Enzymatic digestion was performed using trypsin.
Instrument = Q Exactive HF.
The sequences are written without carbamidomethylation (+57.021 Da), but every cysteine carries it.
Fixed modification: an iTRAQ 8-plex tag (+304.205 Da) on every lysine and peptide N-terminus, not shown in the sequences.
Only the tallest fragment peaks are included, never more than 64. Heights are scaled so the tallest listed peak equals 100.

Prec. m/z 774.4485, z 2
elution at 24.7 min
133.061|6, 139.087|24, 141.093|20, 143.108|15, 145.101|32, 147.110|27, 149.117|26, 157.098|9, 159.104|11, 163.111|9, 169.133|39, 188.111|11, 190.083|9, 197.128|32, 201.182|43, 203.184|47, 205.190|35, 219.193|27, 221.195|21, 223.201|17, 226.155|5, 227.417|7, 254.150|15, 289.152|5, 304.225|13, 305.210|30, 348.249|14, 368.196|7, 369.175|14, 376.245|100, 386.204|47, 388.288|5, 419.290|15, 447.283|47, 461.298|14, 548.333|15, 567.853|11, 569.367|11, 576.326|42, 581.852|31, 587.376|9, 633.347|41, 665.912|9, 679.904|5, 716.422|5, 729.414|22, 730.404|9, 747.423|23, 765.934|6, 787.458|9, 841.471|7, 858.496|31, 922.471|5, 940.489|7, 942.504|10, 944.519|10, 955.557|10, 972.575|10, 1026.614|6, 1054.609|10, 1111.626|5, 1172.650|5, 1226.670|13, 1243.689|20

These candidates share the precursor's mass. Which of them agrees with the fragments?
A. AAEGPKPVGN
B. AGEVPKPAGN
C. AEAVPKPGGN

Candidate A: AAEGPKPVGN.

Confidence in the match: 99%
Interpreted peaks:
133.061 → y1
190.083 → y2
254.150 → PVG internal
289.152 → y3
305.210 → cleaved tag
348.249 → a1
369.175 → y4-17
376.245 → b1
386.204 → y4
419.290 → a2
447.283 → b2
548.333 → a3
576.326 → b3
581.852 → b6(2+)
587.376 → GPK internal
633.347 → b4
679.904 → b8(2+)
716.422 → EGPK internal
730.404 → b5
765.934 → precursor-17(2+)
955.557 → y7-17
972.575 → y7
1172.650 → y9